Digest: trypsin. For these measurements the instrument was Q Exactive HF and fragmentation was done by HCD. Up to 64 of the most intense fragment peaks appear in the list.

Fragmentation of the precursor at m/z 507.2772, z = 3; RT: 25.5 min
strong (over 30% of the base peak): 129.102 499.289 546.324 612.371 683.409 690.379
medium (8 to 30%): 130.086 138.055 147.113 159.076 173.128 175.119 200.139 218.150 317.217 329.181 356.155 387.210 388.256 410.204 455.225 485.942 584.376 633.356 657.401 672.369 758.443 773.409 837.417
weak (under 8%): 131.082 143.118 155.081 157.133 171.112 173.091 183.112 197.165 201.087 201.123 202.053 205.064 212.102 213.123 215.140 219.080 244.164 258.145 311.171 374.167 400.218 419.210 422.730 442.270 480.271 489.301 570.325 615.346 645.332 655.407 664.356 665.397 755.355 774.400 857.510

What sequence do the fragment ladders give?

The precursor ion (m/z 507.2772, charge 3+) has a neutral mass of 1518.810 Da.

y series, C-terminal residue first, counted from water plus a proton (19.018):
y1 147.113: +128.095 = K
y2 218.150: +71.037 = A
y3 317.217: +99.067 = V
y4 388.256: +71.039 = A
y5 489.301: +101.045 = T
y6 546.324: +57.023 = G
y7 633.356: +87.032 = S
y8 690.379: +57.023 = G
y9 837.417: +147.038 = M(+15.99)
End of the y ladder to MH+: 682.40 = an unassigned stretch

b ladder from the N-terminus, baseline proton = 1.007:
b2 200.139: +199.132 = a gap that could be A + K
b3 329.181: +129.042 = E
b4 442.270: +113.089 = L/I
b5 499.289: +57.019 = G
b6 612.371: +113.082 = L/I
b7 683.409: +71.038 = A

These steps get as far as {199.132}ELGLAM(+15.99)GSGTAVAK, leaving the gaps open. I and L are not distinguished.

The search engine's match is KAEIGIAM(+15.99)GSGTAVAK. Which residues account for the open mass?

- KA: calculated 199.132, observed 199.132
Total: 1518.808 Da calculated, 1518.810 Da from the precursor.

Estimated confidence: high
Identified fragments: y1-H2O at 129.10, y1-NH3 at 130.09, GT-CO internal at 131.08, IG-CO internal at 143.12, y1 at 147.11, TA-H2O internal at 155.08, GT internal at 159.08, IG internal at 171.11, TA internal at 173.09, b2-NH3 at 183.11, b2 at 200.14, AE internal at 201.09, y2-NH3 at 201.12, M(+15.99)G internal at 205.06, b4-NH3 2+ at 213.12, y2 at 218.15, AM(+15.99) internal at 219.08, b3-H2O at 311.17, y3 at 317.22, b3 at 329.18, y9-CH4SO 2+ at 387.21, y4 at 388.26, y9-H2O 2+ at 410.20, y9 2+ at 419.21, b4 at 442.27, p-CH4SO 3+ at 485.94, y5 at 489.30, b5 at 499.29, y6 at 546.32, a6 at 584.38, b6 at 612.37, y7-H2O at 615.35, y7 at 633.36, b7-H2O at 665.40, y8-H2O at 672.37, b7 at 683.41, y8 at 690.38, y9 at 837.42